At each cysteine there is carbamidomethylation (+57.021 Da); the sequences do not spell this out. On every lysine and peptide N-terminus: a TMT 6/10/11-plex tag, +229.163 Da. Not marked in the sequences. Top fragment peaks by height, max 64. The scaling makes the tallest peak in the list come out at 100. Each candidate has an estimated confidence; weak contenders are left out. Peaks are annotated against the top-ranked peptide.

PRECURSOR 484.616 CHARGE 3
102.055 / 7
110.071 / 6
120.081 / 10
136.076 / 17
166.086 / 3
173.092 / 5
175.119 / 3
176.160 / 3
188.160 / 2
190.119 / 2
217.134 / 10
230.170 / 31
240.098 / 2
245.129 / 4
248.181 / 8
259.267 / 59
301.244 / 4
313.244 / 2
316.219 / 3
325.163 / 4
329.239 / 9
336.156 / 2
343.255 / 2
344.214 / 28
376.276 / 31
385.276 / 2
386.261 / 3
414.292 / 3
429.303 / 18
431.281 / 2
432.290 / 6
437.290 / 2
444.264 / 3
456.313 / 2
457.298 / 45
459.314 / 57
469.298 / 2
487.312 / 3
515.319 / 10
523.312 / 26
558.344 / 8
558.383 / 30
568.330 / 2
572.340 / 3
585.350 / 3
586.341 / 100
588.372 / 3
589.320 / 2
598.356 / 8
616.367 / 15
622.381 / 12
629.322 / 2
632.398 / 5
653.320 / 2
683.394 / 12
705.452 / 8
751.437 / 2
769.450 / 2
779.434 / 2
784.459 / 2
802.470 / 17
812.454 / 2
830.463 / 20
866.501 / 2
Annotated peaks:
immonium E	102.06
immonium F	120.08
int(PF-CO)	217.13
cleaved tag	230.17
int(PF)	245.13
a1	316.22
b1	344.21
y1	376.28
a2	429.30
b2	457.30
y2-CH4SO	459.31
y2	523.31
a3	558.34
y3-CH4SO	558.38
b3-H2O	568.33
b3	586.34
y3	622.38
b4	683.39
y4-CH4SO	705.45
y4-H2O	751.44
y4	769.45
a5	802.47
b5-H2O	812.45
b5	830.46
y5	866.50
Best hit: NIEPFVM[+15.9949]K (99%)
Formula: C61[13C]8H112N12[15N]2O17S; Theoretical neutral mass: 1450.8260 Da; Cleavages seen: 7 of 7; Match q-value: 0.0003; Protein's organism: Bacillus subtilis; Measured neutral mass: 1450.826 Da

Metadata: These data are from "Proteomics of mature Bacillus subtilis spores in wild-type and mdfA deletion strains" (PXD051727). Sample species: Bacillus subtilis PY79. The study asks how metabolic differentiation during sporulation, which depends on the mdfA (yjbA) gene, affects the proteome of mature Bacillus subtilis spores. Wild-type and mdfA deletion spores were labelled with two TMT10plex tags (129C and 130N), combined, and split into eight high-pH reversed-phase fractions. Sample details: strain: PY79; material: mature spores; extract: high pH reversed-phase peptide fraction; fraction: 5. The proteins were cleaved with trypsin. Instrument of acquisition: Orbitrap Fusion.